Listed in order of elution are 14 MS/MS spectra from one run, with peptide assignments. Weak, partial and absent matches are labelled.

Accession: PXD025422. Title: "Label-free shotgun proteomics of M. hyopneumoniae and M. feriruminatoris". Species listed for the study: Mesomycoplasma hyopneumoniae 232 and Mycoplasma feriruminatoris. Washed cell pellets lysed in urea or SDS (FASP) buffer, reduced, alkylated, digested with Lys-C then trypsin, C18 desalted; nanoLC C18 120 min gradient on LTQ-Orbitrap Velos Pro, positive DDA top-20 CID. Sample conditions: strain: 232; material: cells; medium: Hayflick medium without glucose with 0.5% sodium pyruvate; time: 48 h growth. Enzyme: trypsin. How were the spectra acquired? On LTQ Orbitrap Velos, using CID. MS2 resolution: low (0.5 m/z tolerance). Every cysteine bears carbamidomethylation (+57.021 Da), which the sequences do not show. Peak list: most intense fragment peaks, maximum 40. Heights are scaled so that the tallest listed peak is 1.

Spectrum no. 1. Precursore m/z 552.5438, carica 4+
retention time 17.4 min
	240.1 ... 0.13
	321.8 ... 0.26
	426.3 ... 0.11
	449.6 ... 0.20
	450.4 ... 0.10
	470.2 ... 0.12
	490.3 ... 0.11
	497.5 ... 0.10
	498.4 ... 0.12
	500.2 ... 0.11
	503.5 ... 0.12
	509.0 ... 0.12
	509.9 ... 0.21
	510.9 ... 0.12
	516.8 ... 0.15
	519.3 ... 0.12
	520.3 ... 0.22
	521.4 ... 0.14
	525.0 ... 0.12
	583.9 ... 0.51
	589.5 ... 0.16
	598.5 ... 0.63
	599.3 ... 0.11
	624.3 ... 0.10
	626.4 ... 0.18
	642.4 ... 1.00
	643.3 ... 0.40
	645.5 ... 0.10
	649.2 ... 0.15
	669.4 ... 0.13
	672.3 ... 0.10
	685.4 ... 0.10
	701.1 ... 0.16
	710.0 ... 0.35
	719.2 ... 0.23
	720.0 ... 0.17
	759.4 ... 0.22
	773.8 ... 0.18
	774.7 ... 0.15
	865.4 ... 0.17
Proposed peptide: EAEKPAQEKPAQEKPAETPK isolated at M+1
Assignment confidence: 80%
Peaks accounted for: {"y(6)": 642.4, "y(6) 2+": 321.8, "y(11) 2+": 598.5, "y(16) 3+": 583.9, "b(13) 2+": 719.2, "y(6)-H2O": 624.3, "b(8)-H2O": 865.4, "b(12)-H2O 2+": 645.5, "b(13)-H2O 2+": 710.0, "b(6) or y(17) 3+": 626.4, "y(6) M+1": 643.3}

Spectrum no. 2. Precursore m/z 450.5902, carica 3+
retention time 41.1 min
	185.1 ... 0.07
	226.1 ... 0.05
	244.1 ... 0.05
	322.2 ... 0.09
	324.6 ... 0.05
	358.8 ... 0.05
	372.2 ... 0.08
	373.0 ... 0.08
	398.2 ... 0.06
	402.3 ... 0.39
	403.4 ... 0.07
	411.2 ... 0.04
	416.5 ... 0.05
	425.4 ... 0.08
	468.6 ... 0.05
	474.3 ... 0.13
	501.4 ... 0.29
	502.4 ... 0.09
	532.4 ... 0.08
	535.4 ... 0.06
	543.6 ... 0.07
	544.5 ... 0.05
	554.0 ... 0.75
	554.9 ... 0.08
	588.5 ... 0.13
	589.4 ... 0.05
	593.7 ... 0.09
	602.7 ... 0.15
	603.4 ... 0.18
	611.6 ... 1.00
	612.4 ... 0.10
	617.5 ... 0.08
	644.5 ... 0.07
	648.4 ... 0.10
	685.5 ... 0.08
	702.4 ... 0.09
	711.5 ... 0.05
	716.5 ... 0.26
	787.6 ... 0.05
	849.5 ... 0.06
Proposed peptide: KN[Deamidated]GLSSNFVVRK
Assignment confidence: 98%
Order not fixed by the main ion series: G3-N7, V10-K12
Peaks accounted for: {"y(3)": 402.3, "y(4)": 501.4, "y(5)": 648.4, "y(10) 2+": 554.0, "y(11) 2+": 611.6, "b(2)": 244.1, "b(7)": 702.4, "b(2)-H2O": 226.1, "b(11) 2+ or y(11)-H2O 2+": 602.7, "y(3) M+1": 403.4, "y(4) M+1": 502.4}

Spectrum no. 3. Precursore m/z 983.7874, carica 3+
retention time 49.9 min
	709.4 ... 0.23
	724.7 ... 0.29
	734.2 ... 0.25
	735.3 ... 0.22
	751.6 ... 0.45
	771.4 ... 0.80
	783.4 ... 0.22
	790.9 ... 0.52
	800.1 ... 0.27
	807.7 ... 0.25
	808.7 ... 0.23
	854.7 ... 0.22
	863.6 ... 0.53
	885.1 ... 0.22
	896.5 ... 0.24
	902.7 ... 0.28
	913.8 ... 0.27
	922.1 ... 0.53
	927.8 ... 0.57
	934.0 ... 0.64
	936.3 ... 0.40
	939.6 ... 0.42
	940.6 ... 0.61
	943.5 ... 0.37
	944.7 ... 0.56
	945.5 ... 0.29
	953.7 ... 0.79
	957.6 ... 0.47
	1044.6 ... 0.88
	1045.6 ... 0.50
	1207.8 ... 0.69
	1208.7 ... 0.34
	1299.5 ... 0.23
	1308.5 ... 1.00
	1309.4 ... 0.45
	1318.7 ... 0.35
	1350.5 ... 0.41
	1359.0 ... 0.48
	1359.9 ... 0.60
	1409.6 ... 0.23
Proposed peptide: SKLENENQSDNNQIQYSPSTHSLTTN
Assignment confidence: 90%
Specificity: one end was not made by the enzyme | Order not fixed by the main ion series: S1-Q8, S9-Q13, I14-Q15, P18-L23
Peaks accounted for: {"y(9)": 957.6, "y(10)": 1044.6, "y(11)": 1207.8, "b(8)": 943.5, "b(13) 2+": 751.6, "b(16) 2+": 953.7, "b(23) 2+": 1308.5, "b(24) 2+": 1359.0, "b(25) 2+": 1409.6, "b(23)-H2O 2+ or b(23)-NH3 2+": 1299.5, "y(11) M+1": 1208.7}

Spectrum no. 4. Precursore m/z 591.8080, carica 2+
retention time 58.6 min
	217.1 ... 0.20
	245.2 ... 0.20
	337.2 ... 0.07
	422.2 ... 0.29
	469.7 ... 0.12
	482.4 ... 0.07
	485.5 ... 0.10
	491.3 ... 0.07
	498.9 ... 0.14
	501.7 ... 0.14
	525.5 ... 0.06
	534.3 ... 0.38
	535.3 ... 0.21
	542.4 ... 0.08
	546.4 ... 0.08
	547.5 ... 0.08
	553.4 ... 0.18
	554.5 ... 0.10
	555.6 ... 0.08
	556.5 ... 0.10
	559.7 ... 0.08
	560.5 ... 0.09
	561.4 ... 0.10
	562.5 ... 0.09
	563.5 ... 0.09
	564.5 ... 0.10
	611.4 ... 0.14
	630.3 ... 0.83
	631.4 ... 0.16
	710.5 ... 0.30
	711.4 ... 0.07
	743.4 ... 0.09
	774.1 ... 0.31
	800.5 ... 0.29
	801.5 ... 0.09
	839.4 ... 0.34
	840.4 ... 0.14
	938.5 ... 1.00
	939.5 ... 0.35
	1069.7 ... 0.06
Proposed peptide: IMVEVETAYK
Assignment confidence: 99%
Specificity: one end was not made by the enzyme | Order not fixed by the main ion series: T7-K10
Peaks accounted for: {"y(4)": 482.4, "y(5)": 611.4, "y(6)": 710.5, "y(7)": 839.4, "y(8)": 938.5, "y(9)": 1069.7, "b(2)": 245.2, "a(2)": 217.1, "y(6) M+1": 711.4, "y(7) M+1": 840.4, "y(8) M+1": 939.5}

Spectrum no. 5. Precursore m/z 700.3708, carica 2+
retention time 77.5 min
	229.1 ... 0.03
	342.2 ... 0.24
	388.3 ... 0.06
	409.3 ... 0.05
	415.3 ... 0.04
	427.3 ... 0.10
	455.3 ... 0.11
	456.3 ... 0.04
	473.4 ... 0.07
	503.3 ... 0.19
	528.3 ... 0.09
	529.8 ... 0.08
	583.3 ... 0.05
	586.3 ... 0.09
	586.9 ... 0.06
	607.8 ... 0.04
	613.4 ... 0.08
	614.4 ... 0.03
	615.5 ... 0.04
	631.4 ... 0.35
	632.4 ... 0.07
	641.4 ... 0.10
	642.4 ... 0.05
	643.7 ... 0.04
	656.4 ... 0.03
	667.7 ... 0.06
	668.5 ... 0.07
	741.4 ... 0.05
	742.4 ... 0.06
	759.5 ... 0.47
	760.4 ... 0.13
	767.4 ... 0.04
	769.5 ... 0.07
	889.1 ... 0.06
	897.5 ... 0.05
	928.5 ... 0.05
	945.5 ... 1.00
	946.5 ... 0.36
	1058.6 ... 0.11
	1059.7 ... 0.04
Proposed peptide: IDLIWQQN[Deamidated]NVR
Assignment confidence: 90%
Other candidates: IDLIWQQNN[Deamidated]VR (5%)
Same sequence; the site is what is uncertain.
Order not fixed by the main ion series: I1-D2, N9-R11
Peaks accounted for for the first candidate: {"y(3)": 388.3, "y(4)": 503.3, "y(5)": 631.4, "y(6)": 759.5, "y(7)": 945.5, "y(7) 2+": 473.4, "y(8)": 1058.6, "y(8) 2+": 529.8, "y(9) 2+": 586.3, "b(2)": 229.1, "b(3)": 342.2, "b(4)": 455.3, "b(5)": 641.4, "b(6)": 769.5, "b(7)": 897.5, "y(6)-NH3": 742.4, "y(7)-NH3": 928.5, "a(4)": 427.3, "b(4) M+1": 456.3, "y(5) M+1": 632.4, "b(5) M+1": 642.4, "y(6) M+1": 760.4, "y(7) M+1": 946.5, "y(8) M+1": 1059.7}

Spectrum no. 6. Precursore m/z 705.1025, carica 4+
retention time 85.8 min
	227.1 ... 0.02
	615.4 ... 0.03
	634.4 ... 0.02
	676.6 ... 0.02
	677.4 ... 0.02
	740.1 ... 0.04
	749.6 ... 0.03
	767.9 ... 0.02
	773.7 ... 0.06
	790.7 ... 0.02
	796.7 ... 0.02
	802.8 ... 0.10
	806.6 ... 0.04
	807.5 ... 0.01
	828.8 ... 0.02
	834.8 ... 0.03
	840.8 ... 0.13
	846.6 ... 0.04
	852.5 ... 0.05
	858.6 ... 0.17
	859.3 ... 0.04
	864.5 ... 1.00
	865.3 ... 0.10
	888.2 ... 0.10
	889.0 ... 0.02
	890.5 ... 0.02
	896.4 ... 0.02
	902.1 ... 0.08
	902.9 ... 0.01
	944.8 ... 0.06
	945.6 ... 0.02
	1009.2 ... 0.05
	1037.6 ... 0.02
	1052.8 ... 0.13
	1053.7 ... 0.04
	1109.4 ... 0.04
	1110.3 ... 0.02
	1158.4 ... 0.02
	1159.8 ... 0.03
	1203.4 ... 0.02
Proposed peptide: IIANSTLSELYNDDHSLHFQLETR isolated at M+1
Assignment confidence: 65%
Other candidates: IIANSTLSELYN[Deamidated]DDHSLHFQLETR (30%)
Deamidation and a 13C precursor both add about 1 Da.
Peaks accounted for for the first candidate: {"y(12) 2+": 749.6, "y(13) 2+": 806.6, "y(14) 2+": 888.2, "y(15) 2+": 944.8, "y(16) 2+": 1009.2, "y(17) 2+": 1052.8, "y(18) 2+": 1109.4, "y(19) 2+": 1159.8, "y(20) 3+": 802.8, "y(21) 3+": 840.8, "y(22) 3+": 864.5, "b(2)": 227.1}

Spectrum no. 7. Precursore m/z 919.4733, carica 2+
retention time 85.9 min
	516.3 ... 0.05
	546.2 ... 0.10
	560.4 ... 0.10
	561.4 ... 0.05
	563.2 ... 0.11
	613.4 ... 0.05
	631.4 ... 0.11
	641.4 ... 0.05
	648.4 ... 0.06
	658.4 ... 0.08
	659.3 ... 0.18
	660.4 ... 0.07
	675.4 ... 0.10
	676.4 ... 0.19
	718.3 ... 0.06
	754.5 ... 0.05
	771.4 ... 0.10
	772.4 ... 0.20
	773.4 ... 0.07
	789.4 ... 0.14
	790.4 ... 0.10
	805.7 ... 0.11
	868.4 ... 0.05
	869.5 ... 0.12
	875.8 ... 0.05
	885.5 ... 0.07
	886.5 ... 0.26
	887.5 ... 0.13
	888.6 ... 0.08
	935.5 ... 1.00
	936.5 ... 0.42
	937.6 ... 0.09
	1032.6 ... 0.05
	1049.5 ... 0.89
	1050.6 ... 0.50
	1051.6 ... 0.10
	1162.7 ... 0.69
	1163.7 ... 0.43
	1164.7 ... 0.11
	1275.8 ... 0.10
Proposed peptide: LDYGNILNPYN[Deamidated]TQLAK
Assignment confidence: 60%
Other candidates: LDYGNILNPYNTQ[Deamidated]LAK (25%)
Same sequence; the site is what is uncertain.
Peaks accounted for for the first candidate: {"y(5)": 560.4, "y(6)": 675.4, "y(8)": 935.5, "y(9)": 1049.5, "y(10)": 1162.7, "y(11)": 1275.8, "y(14) 2+": 805.7, "b(5)": 563.2, "b(6)": 676.4, "b(7)": 789.4, "y(9)-NH3": 1032.6, "y(9)-H2O 2+": 516.3, "b(5)-NH3": 546.2, "b(6)-NH3": 659.3, "b(7)-H2O": 771.4, "b(7)-NH3": 772.4, "b(8)-H2O": 885.5, "b(8)-NH3": 886.5, "a(6)": 648.4, "b(6)-H2O or y(6)-NH3": 658.4, "b(6)-NH3 M+1": 660.4, "b(7)-NH3 M+1": 773.4, "b(8)-NH3 M+1": 887.5, "y(8) M+1": 936.5, "y(9) M+1": 1050.6}

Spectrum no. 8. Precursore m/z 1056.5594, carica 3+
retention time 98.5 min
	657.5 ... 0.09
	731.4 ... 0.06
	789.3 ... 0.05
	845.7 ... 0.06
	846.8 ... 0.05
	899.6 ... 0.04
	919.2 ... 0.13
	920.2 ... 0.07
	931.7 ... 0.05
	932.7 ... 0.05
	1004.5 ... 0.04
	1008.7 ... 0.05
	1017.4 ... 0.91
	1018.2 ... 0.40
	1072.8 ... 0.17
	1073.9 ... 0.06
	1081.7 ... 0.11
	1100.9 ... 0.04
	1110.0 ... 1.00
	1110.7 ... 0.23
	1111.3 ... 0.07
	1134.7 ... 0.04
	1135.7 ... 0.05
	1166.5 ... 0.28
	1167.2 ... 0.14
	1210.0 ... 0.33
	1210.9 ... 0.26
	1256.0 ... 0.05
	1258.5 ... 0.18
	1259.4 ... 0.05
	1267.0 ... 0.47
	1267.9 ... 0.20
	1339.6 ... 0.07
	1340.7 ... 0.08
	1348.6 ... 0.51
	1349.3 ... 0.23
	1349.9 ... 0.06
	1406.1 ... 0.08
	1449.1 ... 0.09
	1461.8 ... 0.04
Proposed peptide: ASLSLYNSLGQPVFLDEN[Deamidated]YRLEPVLNSK
Assignment confidence: 40%
Other candidates: ASLSLYNSLGQ[Deamidated]PVFLDENYRLEPVLNSK (35%); ASLSLYNSLGQPVFLDENYRLEPVLNSK isolated at M+1 (5%)
Deamidation and a 13C precursor both add about 1 Da.
Peaks accounted for for the first candidate: {"y(6)": 657.5, "y(8)": 899.6, "y(15) 2+": 919.2, "y(17) 2+": 1017.4, "y(18) 2+": 1081.7, "y(19) 2+": 1110.0, "y(20) 2+": 1166.5, "y(21) 2+": 1210.0, "y(22) 2+": 1267.0, "y(23) 2+": 1348.6, "y(25) 2+": 1449.1, "b(11)": 1134.7, "y(17)-H2O 2+": 1008.7, "y(18)-H2O 2+": 1072.8, "b(7)-H2O": 731.4, "y(22)-H2O 2+ or y(22)-NH3 2+": 1258.5}

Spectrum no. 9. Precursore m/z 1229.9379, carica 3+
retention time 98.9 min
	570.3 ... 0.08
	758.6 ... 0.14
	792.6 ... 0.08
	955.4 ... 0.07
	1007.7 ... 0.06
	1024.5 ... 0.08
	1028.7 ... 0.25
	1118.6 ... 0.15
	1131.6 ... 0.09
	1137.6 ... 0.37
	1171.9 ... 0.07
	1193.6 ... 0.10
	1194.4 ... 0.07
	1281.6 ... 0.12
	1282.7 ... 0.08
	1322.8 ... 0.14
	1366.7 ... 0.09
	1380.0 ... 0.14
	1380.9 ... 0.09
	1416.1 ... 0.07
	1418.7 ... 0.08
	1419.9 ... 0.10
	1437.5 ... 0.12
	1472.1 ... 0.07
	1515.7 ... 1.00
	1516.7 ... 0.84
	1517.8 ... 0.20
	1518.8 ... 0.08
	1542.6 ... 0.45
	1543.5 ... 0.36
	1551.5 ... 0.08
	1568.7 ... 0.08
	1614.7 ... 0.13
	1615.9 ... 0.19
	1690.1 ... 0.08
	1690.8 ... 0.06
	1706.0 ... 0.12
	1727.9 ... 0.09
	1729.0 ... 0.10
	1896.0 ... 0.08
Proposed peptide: YNPNDPLDDEKPLVYSVIVPHYYYGYYVYK isolated at M+1
Assignment confidence: 70%
Other candidates: YNPN[Deamidated]DPLDDEKPLVYSVIVPHYYYGYYVYK (15%)
Deamidation and a 13C precursor both add about 1 Da.
Peaks accounted for for the first candidate: {"y(6)": 792.6, "y(7)": 955.4, "y(8)": 1118.6, "y(9)": 1281.6, "y(10)": 1418.7, "y(11)": 1515.7, "y(11) 2+": 758.6, "y(12)": 1614.7, "y(13)": 1727.9, "y(19) 2+": 1193.6, "y(22) 2+": 1380.0, "y(23) 2+": 1437.5, "y(25) 2+": 1542.6, "y(28) 3+": 1137.6, "b(23) 2+": 1366.7, "y(9) M+1": 1282.7, "y(11) M+1": 1516.7, "y(13) M+1": 1729.0}

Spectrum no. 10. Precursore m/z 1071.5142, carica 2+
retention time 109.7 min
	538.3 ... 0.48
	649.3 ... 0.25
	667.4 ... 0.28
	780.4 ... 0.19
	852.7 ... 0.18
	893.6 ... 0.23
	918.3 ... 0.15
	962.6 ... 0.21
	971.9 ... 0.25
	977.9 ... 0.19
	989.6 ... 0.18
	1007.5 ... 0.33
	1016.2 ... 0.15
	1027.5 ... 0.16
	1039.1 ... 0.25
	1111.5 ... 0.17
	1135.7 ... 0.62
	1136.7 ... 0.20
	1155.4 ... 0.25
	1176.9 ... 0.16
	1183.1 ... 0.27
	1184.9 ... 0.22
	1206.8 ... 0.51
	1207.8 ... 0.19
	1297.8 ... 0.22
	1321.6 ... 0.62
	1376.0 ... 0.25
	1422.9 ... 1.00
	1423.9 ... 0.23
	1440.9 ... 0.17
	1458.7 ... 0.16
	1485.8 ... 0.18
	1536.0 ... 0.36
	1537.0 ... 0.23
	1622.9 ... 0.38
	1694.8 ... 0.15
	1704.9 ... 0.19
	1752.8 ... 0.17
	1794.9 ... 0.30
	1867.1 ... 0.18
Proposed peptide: SLFGN[Deamidated]SLTDAAGNLLEFDEK
Assignment confidence: 90%
Order not fixed by the main ion series: S1-L2, G4-N5, A11-N13, F17-K20
Peaks accounted for: {"y(4)": 538.3, "y(5)": 667.4, "y(6)": 780.4, "y(7)": 893.6, "y(10)": 1135.7, "y(11)": 1206.8, "y(12)": 1321.6, "y(13)": 1422.9, "y(14)": 1536.0, "y(15)": 1622.9, "y(17)": 1794.9, "y(18) 2+": 971.9, "y(5)-H2O": 649.3, "y(18)-H2O 2+": 962.6, "b(15)-NH3": 1458.7, "y(8)-H2O or b(10)-H2O": 989.6, "y(8) or b(10)": 1007.5, "y(10) M+1": 1136.7, "y(11) M+1": 1207.8, "y(13) M+1": 1423.9, "y(14) M+1": 1537.0}

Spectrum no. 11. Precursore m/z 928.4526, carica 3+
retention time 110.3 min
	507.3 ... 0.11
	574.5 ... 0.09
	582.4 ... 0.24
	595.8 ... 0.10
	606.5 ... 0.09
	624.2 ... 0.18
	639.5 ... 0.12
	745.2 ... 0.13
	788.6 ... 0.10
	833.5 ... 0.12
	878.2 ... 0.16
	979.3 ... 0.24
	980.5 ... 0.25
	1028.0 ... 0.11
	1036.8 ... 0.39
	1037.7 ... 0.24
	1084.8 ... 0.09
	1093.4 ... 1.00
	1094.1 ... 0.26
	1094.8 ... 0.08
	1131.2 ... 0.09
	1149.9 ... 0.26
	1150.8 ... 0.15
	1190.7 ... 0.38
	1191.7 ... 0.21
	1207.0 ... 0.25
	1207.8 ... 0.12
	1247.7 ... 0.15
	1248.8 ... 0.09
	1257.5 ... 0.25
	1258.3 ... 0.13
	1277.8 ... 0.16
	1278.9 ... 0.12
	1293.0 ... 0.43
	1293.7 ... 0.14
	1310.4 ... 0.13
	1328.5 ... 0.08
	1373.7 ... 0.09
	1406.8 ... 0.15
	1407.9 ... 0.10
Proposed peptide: QAATNIIDSDNVIESPIFNIVNMDK, carrying a sodium ion in place of a proton (+21.982 Da) at an undetermined site
Assignment confidence: 90%
Peaks accounted for: {"y(4)": 507.3, "y(5)": 606.5, "y(7)": 833.5, "y(8)": 980.5, "y(10)": 1190.7, "y(11)": 1277.8, "y(11) 2+": 639.5, "y(15) 2+": 878.2, "y(17) 2+": 979.3, "y(18) 2+": 1036.8, "y(20) 2+": 1149.9, "y(21) 2+": 1207.0, "y(22) 2+": 1257.5, "y(23) 2+": 1293.0, "y(24) 2+": 1328.5, "b(6)-NH3": 582.4, "b(14)-H2O 2+": 745.2, "b(15)-H2O 2+": 788.6, "b(24)-H2O 2+": 1310.4, "y(19) 2+ or y(9)": 1093.4, "y(10) M+1": 1191.7, "y(11) M+1": 1278.9}

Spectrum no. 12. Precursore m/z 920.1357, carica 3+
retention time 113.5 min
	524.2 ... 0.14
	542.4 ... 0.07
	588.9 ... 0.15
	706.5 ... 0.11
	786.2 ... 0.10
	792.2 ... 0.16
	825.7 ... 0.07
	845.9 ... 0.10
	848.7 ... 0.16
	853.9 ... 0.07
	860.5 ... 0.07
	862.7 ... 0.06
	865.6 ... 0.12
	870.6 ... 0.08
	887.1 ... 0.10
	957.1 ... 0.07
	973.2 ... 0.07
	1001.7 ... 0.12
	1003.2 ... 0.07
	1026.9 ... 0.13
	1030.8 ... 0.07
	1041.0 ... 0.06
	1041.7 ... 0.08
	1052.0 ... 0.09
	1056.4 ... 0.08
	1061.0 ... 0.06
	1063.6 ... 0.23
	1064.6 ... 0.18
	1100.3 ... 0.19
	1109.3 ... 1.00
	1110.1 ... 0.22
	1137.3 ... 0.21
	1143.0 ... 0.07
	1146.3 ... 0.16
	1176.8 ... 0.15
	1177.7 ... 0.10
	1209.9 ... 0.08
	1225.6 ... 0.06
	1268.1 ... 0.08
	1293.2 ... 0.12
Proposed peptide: EVISLPFFNESGYVLN[Deamidated]NQNFGAGLK
Assignment confidence: 35%
Other candidates: EVISLPFFNESGYVLNN[Deamidated]QNFGAGLK (25%); EVISLPFFNESGYVLNNQ[Deamidated]NFGAGLK (10%); EVISLPFFN[Deamidated]ESGYVLNNQNFGAGLK (10%)
Same sequence; the site is what is uncertain.
Peaks accounted for for the first candidate: {"y(7)": 706.5, "y(10)": 1063.6, "y(20) 2+": 1109.3, "b(5)": 542.4, "b(15) 2+": 848.7, "y(20)-H2O 2+": 1100.3, "b(9)-NH3": 1030.8, "y(11) 2+ or b(10) 2+": 588.9, "y(15) 2+ or b(14) 2+": 792.2, "y(11) or b(10)": 1176.8, "y(10) M+1": 1064.6}

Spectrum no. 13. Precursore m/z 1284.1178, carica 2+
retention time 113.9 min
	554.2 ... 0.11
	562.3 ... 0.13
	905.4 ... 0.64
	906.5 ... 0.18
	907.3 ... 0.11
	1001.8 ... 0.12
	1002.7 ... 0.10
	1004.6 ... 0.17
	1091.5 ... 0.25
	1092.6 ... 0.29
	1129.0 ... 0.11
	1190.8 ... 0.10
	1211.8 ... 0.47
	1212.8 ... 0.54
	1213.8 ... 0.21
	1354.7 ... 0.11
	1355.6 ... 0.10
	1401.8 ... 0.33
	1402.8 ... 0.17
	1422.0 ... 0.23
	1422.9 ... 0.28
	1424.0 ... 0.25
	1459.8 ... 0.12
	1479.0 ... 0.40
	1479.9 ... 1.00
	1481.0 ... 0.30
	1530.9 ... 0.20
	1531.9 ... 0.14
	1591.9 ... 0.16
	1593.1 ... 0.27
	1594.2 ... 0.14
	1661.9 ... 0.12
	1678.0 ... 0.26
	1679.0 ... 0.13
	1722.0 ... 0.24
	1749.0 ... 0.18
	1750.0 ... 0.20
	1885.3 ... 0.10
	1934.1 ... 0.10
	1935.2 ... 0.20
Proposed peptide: LFDGISGQAFENPVSVGYMYMLK isolated at M+1
Assignment confidence: 70%
Other candidates: LFDGISGQAFEN[Deamidated]PVSVGYMYMLK (10%); LFDGISGQ[Deamidated]AFENPVSVGYMYMLK (5%)
Peaks accounted for for the first candidate: {"y(7)": 905.4, "y(8)": 1004.6, "y(9)": 1091.5, "y(10)": 1190.8, "y(12)": 1401.8, "y(13)": 1530.9, "y(14)": 1678.0, "y(15)": 1749.0, "y(17)": 1934.1, "b(16)": 1661.9, "y(7) M+1": 906.5, "y(12) M+1": 1402.8, "y(13) M+1": 1531.9, "y(14) M+1": 1679.0, "y(15) M+1": 1750.0}

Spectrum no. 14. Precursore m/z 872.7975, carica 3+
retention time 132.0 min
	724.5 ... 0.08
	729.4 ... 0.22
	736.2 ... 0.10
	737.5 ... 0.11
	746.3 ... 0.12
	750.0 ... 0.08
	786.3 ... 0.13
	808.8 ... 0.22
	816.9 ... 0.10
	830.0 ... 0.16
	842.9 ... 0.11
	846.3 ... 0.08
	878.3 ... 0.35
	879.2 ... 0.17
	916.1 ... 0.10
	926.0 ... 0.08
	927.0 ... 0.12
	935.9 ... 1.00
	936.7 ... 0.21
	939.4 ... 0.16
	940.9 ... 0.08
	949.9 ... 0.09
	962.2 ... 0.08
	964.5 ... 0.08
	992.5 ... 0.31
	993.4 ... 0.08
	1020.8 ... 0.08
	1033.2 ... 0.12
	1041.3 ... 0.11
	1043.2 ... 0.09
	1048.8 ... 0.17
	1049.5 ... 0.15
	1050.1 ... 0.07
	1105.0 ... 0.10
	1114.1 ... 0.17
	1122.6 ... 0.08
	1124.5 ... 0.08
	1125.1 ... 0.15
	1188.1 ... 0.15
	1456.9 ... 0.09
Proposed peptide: EIFENIDPN[Deamidated]SPDFFLIHLLLTK
Assignment confidence: 80%
Other candidates: EIFENIDPNSPDFFLIHLLLTK isolated at M+1 (10%)
Deamidation and a 13C precursor both add about 1 Da.
Peaks accounted for for the first candidate: {"y(6)": 724.5, "y(12)": 1456.9, "y(15) 2+": 878.3, "y(16) 2+": 935.9, "y(17) 2+": 992.5, "y(18) 2+": 1049.5, "y(19) 2+": 1114.1, "b(6)": 746.3, "b(6)-NH3 or y(12) 2+": 729.4, "y(14) 2+ or y(21) 3+": 830.0}